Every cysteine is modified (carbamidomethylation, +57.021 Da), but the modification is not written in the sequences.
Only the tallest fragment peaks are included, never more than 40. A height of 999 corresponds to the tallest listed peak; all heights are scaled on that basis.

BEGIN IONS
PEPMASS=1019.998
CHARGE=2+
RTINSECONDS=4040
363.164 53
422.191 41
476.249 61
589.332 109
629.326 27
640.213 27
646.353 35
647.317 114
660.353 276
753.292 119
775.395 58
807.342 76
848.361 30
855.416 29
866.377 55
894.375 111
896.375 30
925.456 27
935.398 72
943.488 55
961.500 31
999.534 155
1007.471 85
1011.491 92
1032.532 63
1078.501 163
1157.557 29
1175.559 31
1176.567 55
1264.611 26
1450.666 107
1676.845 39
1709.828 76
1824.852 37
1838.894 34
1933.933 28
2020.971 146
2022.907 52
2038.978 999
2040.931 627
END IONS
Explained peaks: 363.164 (b3) | 476.249 (b4) | 589.332 (b5) | 629.326 (b6-NH3) | 646.353 (b6) | 647.317 (y6) | 775.395 (b7) | 807.342 (y7) | 894.375 (y8) | 943.488 (b9-H2O) | 961.500 (b9) | 1007.471 (y9) | 1011.491 (p-NH3 2+) | 1032.532 (b10) | 1078.501 (y10) | 1264.611 (y12) | 1450.666 (y14) | 1676.845 (y16) | 2038.978 (p)
Likeliest peptide: QAYLIGESVALSCPSGMQK
Est. probability: 99%
Not ruled out: none close
PTMs: only the fixed ones
Molecular formula: C87H143N23O29S2
Calculated mass: 2037.9863 Da
Matched intensity: 54%
Cleavages seen: 10 of 18
Order not fixed by the main ion series: Q1-Y3, S8-V9, P14-K19

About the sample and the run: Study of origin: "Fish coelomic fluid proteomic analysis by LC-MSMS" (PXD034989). The digesting enzyme was trypsin. Tandem mass spectra were obtained on timsTOF Pro.